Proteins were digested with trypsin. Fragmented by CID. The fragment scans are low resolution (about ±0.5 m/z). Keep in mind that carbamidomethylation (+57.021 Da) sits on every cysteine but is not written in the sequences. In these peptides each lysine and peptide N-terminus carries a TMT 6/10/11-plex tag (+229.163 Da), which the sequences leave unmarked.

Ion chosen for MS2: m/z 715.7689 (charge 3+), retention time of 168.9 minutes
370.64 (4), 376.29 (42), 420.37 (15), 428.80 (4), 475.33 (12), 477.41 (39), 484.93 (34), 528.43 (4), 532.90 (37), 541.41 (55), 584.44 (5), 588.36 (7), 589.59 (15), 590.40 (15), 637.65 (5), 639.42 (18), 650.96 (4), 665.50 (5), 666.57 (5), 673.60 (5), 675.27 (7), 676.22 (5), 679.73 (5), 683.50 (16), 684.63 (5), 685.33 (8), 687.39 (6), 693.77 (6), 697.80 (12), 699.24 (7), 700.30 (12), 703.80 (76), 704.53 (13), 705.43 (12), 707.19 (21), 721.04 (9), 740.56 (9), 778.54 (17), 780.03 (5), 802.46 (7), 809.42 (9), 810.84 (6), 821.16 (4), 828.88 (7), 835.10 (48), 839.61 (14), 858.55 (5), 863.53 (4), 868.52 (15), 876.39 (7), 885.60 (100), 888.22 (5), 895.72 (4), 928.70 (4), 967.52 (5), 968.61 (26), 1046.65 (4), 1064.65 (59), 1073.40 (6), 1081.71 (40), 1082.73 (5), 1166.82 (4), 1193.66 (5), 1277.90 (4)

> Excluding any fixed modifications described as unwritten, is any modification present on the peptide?
The answer is no.

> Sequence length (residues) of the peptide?
Peptide length = 16 residues.

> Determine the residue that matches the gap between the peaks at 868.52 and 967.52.
A gap of 99.00 fits valine (V), residue mass 99.07.

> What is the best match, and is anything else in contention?
AAIVVGVELPVYDITK 99%

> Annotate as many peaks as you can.
376.29: y1, 420.37: b7++, 477.41: y2, 484.93: b8++, 541.41: b9++, 584.44: b4, 589.59: y8++, 639.42: b11++, 665.50: b5-H2O, 683.50: b5, 684.63: b5 iso1, 687.39: y4-H2O, 703.80: y10++, 705.43: y4, 721.04: b12++, 740.56: b6, 778.54: b13++, 835.10: b14++, 839.61: b7, 868.52: y5, 885.60: b15++, 967.52: y6, 968.61: b8, 1046.65: y7-H2O, 1064.65: y7, 1081.71: b9, 1082.73: b9 iso1, 1277.90: b11

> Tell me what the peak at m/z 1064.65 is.
The ion at m/z 1064.65 is y7, corresponding to the last 7 residues (PVYDITK), charge 1+.